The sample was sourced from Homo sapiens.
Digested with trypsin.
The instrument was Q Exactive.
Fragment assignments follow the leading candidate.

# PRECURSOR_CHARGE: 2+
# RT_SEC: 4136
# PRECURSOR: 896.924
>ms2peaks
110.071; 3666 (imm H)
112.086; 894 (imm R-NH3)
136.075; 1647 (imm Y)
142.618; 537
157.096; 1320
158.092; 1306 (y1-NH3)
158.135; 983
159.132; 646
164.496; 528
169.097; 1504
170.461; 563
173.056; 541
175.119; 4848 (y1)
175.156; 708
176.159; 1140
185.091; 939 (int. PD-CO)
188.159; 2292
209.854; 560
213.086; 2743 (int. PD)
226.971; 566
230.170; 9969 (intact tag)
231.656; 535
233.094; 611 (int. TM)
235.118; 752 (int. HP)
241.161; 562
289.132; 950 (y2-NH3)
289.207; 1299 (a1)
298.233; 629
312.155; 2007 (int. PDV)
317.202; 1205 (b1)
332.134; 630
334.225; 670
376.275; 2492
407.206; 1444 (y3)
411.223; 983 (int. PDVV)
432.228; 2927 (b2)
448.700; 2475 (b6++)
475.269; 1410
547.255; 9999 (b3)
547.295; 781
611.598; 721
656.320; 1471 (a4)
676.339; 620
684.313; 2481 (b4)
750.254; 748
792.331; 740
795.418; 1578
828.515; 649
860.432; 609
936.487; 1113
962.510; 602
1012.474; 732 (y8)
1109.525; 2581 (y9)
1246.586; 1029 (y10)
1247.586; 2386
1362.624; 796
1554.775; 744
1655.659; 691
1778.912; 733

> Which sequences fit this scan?
[+229.1629]-SDDHPDVVYETMR
Est. probability: 0.99

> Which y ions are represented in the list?
y1, y3, y8, y9 and y10.

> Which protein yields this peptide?
DCC-interacting protein 13-alpha (APPL1, Q9UKG1), residues 514 to 526.